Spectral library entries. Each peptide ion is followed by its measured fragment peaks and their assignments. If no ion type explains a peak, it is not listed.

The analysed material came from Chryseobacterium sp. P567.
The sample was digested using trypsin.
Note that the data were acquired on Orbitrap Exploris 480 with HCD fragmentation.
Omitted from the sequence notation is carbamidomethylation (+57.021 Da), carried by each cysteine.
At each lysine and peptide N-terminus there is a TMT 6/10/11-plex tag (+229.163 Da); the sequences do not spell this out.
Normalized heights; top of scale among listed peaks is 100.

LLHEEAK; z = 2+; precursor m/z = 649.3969
m_z: 110.071 | h: 9 | id: immonium H
m_z: 223.156 | h: 3 | id: internal-LH-CO
m_z: 230.170 | h: 100 | id: whole tag
m_z: 251.150 | h: 9 | id: internal-LH
m_z: 267.109 | h: 4 | id: internal-HE
m_z: 315.259 | h: 40 | id: a1
m_z: 343.254 | h: 88 | id: b1
m_z: 376.276 | h: 27 | id: y1
m_z: 378.141 | h: 2 | id: internal-HEE-H2O
m_z: 380.193 | h: 4 | id: internal-LHE
m_z: 396.152 | h: 3 | id: internal-HEE
m_z: 421.732 | h: 18 | id: y5²⁺
m_z: 428.343 | h: 14 | id: a2
m_z: 447.313 | h: 40 | id: y2
m_z: 456.338 | h: 68 | id: b2
m_z: 467.188 | h: 4 | id: internal-HEEA
m_z: 478.275 | h: 6 | id: y6²⁺
m_z: 558.343 | h: 3 | id: y3-H2O
m_z: 565.403 | h: 14 | id: a3
m_z: 576.355 | h: 45 | id: y3
m_z: 593.397 | h: 29 | id: b3
m_z: 640.392 | h: 14 | id: prec-H2O²⁺
m_z: 694.443 | h: 7 | id: a4
m_z: 705.397 | h: 64 | id: y4
m_z: 722.440 | h: 30 | id: b4
m_z: 823.488 | h: 6 | id: a5
m_z: 842.455 | h: 82 | id: y5
m_z: 851.481 | h: 27 | id: b5
m_z: 894.521 | h: 3 | id: a6
m_z: 922.516 | h: 14 | id: b6
m_z: 955.540 | h: 59 | id: y6
Estimated confidence: almost certain

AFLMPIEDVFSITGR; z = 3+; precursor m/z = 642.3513
m_z: 112.087 | h: 1 | id: immonium R-NH3
m_z: 120.081 | h: 10 | id: immonium F
m_z: 158.092 | h: 3 | id: y1-NH3
m_z: 159.076 | h: 1 | id: internal-TG
m_z: 173.128 | h: 1 | id: internal-SI-CO
m_z: 175.119 | h: 6 | id: y1
m_z: 183.149 | h: 25 | id: internal-PI-CO
m_z: 201.123 | h: 1 | id: internal-SI
m_z: 207.112 | h: 1 | id: internal-FS-CO
m_z: 211.144 | h: 10 | id: internal-PI
m_z: 215.114 | h: 2 | id: y2-NH3
m_z: 215.138 | h: 1 | id: internal-IT
m_z: 217.082 | h: 1 | id: internal-ED-CO
m_z: 227.066 | h: 2 | id: internal-ED-H2O
m_z: 230.170 | h: 3 | id: whole tag
m_z: 232.140 | h: 4 | id: y2
m_z: 235.108 | h: 2 | id: internal-FS
m_z: 245.076 | h: 4 | id: internal-ED
m_z: 273.212 | h: 2 | id: a1
m_z: 301.207 | h: 6 | id: b1
m_z: 316.162 | h: 7 | id: y3-NH3
m_z: 333.188 | h: 7 | id: y3
m_z: 340.186 | h: 6 | id: internal-PIE
m_z: 344.145 | h: 1 | id: internal-EDV
m_z: 358.160 | h: 2 | id: internal-IED
m_z: 420.280 | h: 3 | id: a2
m_z: 429.245 | h: 1 | id: y4-NH3
m_z: 446.271 | h: 8 | id: y4
m_z: 448.275 | h: 24 | id: b2
m_z: 449.238 | h: 1 | id: internal-FSIT
m_z: 455.213 | h: 19 | id: internal-PIED
m_z: 516.279 | h: 1 | id: y5-NH3
m_z: 533.303 | h: 24 | id: y5
m_z: 533.363 | h: 8 | id: a3
m_z: 561.359 | h: 65 | id: b3
m_z: 662.361 | h: 3 | id: y6-H2O
m_z: 663.348 | h: 1 | id: y6-NH3
m_z: 664.404 | h: 8 | id: a4
m_z: 680.371 | h: 43 | id: y6
m_z: 692.399 | h: 100 | id: b4
m_z: 779.439 | h: 14 | id: y7
m_z: 789.452 | h: 2 | id: b5
m_z: 874.537 | h: 1 | id: a6
m_z: 876.452 | h: 1 | id: y8-H2O
m_z: 894.465 | h: 19 | id: y8
m_z: 902.535 | h: 6 | id: b6
m_z: 1005.497 | h: 4 | id: y9-H2O
m_z: 1023.508 | h: 25 | id: y9
m_z: 1031.573 | h: 2 | id: b7
m_z: 1136.592 | h: 5 | id: y10
m_z: 1146.605 | h: 11 | id: b8
m_z: 1233.645 | h: 4 | id: y11
Estimated confidence: almost certain